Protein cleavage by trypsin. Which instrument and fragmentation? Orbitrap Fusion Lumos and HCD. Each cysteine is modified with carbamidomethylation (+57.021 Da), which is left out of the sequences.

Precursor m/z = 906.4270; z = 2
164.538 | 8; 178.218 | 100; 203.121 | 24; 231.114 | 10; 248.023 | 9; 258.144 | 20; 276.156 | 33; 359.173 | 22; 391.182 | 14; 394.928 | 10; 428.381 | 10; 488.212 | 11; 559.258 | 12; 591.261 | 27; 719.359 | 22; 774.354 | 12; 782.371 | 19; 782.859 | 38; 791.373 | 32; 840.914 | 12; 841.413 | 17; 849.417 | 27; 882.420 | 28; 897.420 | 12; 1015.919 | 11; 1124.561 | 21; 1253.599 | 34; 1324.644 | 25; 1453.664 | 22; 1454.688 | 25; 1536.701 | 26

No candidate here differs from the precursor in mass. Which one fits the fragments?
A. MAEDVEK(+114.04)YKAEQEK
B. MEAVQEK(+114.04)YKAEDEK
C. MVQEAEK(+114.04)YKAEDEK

C; MVQEAEK(+114.04)YKAEDEK. Counting the matched b and y ions gives 3 for A, 10 for B and 16 for C.

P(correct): 0.99
Peak annotations:
| m/z | ion |
|---|---|
| 276.156 | y2 |
| 391.182 | y3 |
| 591.261 | y5 |
| 719.359 | y6 |
| 882.420 | y7 |
| 1124.561 | y8 |
| 1253.599 | y9 |
| 1324.644 | y10 |
| 1453.664 | y11 |
| 791.373 | y12^2+ |
| 840.914 | y13^2+ |
| 231.114 | b2 |
| 359.173 | b3 |
| 488.212 | b4 |
| 559.258 | b5 |
| 1536.701 | b12 |
| 258.144 | y2-H2O |
| 782.371 | y12-H2O^2+ |
| 782.859 | y12-NH3^2+ |
| 203.121 | a2 |
| 897.420 | precursor-H2O^2+ |
| 841.413 | y13^2+ 13C |